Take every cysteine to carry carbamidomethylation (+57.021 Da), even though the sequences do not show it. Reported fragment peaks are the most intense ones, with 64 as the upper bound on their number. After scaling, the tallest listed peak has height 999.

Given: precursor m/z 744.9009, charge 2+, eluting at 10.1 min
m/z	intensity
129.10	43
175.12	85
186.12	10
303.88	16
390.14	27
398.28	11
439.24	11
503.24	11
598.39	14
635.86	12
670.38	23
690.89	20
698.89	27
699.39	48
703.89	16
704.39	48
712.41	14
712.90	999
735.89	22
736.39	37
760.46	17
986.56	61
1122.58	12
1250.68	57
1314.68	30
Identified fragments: {"175.12": "y1", "760.46": "y7", "986.56": "y9", "635.86": "y11^2+", "503.24": "b4", "1314.68": "b12", "439.24": "b4-CH4SO", "1122.58": "b11-CH4SO", "1250.68": "b12-CH4SO", "712.90": "parent-CH4SO^2+", "735.89": "parent-H2O^2+", "736.39": "parent-NH3^2+"}
Best hit: AM(ox)QRPETAATLKR
Reliability: 90%
Modifications: oxidation on M2
Formula: C61H109N21O20S
Theoretical neutral mass: 1487.7878 Da
Precursor error: -0.4 ppm
Matched intensity: 81%
Cleavages seen: 4 of 12
Taxon: Homo sapiens
Measured neutral mass: 1487.787 Da
Residues the ladder does not order: A1-M2, Q3-R4, P5-E6, T7-K12

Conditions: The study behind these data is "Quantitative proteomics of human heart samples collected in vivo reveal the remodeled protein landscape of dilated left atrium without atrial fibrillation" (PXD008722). Derived from Homo sapiens. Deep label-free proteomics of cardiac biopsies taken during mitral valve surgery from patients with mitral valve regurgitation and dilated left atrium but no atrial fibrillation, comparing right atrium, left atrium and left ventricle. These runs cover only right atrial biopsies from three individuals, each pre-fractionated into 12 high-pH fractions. Sample details: material: right atrium biopsy; clinical group: mitral valve regurgitation; fraction: 10. The proteins had been digested by trypsin. Instrument and fragmentation method: Q Exactive, HCD.